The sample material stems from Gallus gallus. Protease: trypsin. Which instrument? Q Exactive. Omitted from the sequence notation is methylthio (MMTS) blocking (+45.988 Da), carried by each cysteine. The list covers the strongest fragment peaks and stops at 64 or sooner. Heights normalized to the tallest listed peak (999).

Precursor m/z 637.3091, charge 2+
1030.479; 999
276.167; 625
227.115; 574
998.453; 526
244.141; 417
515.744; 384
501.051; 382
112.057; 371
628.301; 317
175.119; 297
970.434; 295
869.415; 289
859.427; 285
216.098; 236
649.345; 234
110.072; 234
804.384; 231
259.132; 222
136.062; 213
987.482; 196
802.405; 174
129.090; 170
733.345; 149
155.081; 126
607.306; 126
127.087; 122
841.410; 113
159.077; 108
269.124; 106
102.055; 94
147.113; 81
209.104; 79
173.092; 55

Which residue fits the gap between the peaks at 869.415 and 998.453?
The two peaks differ by 129.038; this matches glutamate (E), residue mass 129.043.

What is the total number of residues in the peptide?
Peptide length = 12 residues.

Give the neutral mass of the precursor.
M = (m/z − 1.00728) × 2 = 1272.604 Da.

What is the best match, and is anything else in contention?
SRPEAAGAEETR (confident, 99%)

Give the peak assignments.
y1 +R: 175.119
y2 +T: 276.167
y7: 733.345
y8 +A: 804.384
y10 +PE: 1030.479
y10^2: 515.744
b2 +SR: 244.141
b9: 869.415
b10 +E: 998.453
b2-NH3: 227.115
a9: 841.410
prec-H2O^2: 628.301
immonium E: 102.055

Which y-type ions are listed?
y1, y2, y7, y8 and y10.

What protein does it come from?
Mannosyltransferase (ALG9, A0A8V0ZKG9), residues 30 to 41.

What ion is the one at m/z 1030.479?
The peak at m/z 1030.479 is assigned to y10, which represents the last 10 residues (PEAAGAEETR), charge 1+.

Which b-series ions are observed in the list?
b2, b9 and b10.